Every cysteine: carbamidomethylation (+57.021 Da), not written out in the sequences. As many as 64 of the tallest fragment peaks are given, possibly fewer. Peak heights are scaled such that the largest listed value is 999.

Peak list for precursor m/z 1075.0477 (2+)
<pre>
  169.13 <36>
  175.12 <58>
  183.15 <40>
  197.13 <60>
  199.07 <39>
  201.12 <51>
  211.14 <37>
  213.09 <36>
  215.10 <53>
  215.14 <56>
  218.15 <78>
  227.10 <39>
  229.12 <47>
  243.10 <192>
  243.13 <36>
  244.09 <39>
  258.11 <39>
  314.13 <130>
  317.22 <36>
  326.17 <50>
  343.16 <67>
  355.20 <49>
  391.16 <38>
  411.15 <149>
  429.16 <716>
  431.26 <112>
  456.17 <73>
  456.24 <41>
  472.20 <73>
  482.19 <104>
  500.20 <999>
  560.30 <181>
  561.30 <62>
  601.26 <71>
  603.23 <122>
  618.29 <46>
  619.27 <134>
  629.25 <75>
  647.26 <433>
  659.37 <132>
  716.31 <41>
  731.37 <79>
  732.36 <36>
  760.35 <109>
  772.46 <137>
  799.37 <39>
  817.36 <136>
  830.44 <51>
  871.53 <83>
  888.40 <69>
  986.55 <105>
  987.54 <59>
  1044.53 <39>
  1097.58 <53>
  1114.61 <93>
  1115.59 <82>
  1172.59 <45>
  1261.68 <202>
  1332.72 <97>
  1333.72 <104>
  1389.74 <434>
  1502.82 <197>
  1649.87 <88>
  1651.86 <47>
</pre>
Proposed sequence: (+26)-TDADAFLGAFQDVLVENVAK, good, 90%
Calculated mass: 2148.0739 Da | Matched intensity: 79% | Cleavages seen: 17 of 19 | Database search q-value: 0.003 | Precursor neutral mass: 2148.081 Da | Residues the ladder does not order: T1-D2, A19-K20
Identified fragments:
<pre>
  169.13 <36> unknown
  175.12 <58> unknown
  183.15 <40> unknown
  197.13 <60> unknown
  199.07 <39> unknown
  201.12 <51> y2-NH3
  211.14 <37> unknown
  213.09 <36> unknown
  215.10 <53> a2
  215.14 <56> unknown
  218.15 <78> y2
  227.10 <39> unknown
  229.12 <47> int. VE
  243.10 <192> b2
  243.13 <36> unknown
  244.09 <39> int. QD
  258.11 <39> int. ADA
  314.13 <130> b3
  317.22 <36> y3
  326.17 <50> unknown
  343.16 <67> int. QDV
  355.20 <49> unknown
  391.16 <38> int. FQD
  411.15 <149> b4-H2O
  429.16 <716> b4
  431.26 <112> y4
  456.17 <73> unknown
  456.24 <41> int. QDVL
  472.20 <73> a5
  482.19 <104> b5-H2O
  500.20 <999> b5
  560.30 <181> y5
  561.30 <62> unknown
  601.26 <71> unknown
  603.23 <122> unknown
  618.29 <46> unknown
  619.27 <134> a6
  629.25 <75> unknown
  647.26 <433> b6
  659.37 <132> y6
  716.31 <41> unknown
  731.37 <79> unknown
  732.36 <36> unknown
  760.35 <109> b7
  772.46 <137> y7
  799.37 <39> unknown
  817.36 <136> b8
  830.44 <51> unknown
  871.53 <83> y8
  888.40 <69> b9
  986.55 <105> y9
  987.54 <59> unknown
  1044.53 <39> unknown
  1097.58 <53> y10-NH3
  1114.61 <93> y10
  1115.59 <82> unknown
  1172.59 <45> unknown
  1261.68 <202> y11
  1332.72 <97> y12
  1333.72 <104> y12 isotope
  1389.74 <434> y13
  1502.82 <197> y14
  1649.87 <88> y15
  1651.86 <47> unknown
</pre>

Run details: Proteins were proteolysed with trypsin. Note that the data were acquired on Q Exactive Plus with HCD fragmentation.